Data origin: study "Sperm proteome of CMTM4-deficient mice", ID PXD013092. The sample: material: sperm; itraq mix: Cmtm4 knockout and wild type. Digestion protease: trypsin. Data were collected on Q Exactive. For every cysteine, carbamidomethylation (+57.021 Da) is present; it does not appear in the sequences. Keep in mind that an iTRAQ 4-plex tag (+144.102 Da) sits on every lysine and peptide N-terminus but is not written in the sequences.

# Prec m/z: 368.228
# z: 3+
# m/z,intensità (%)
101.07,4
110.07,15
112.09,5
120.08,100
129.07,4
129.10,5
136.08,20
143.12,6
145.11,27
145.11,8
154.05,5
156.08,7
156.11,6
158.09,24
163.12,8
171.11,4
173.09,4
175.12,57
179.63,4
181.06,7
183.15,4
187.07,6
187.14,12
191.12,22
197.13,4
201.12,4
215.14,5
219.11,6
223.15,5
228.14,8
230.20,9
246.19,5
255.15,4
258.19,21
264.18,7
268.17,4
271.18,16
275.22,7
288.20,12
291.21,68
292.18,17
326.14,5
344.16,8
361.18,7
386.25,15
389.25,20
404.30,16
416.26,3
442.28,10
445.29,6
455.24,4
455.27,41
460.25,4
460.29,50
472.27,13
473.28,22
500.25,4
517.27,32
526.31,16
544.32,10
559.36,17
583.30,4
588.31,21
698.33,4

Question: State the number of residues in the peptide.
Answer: Residue count: 9.

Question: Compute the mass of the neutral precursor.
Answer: Result 1101.662 Da; calc: (m/z − 1.00728) × 3.

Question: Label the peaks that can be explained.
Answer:
y1 175.12
y2 288.20
y3 389.25
y4 460.29
y5 559.36
b1 258.19
b2 386.25
b3 473.28
b4 544.32
y1-NH3 158.09
y2-NH3 271.18
y4-H2O 442.28
b3-H2O 455.27
b4-H2O 526.31
a1 230.20
a3 445.29
Imm-Q 101.07
Imm-R-NH3 112.09
tag ion 145.11

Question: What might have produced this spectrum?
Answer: IQSAVATLR
Confidence: 0.99
Other contenders: none

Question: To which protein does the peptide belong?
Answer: Serine hydroxymethyltransferase, cytosolic (Shmt1, P50431), residues 452 to 460.

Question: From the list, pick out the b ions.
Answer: b1, b2, b3 and b4.

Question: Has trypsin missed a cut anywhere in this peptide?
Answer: It has none.

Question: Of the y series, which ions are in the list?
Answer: y1, y2, y3, y4 and y5.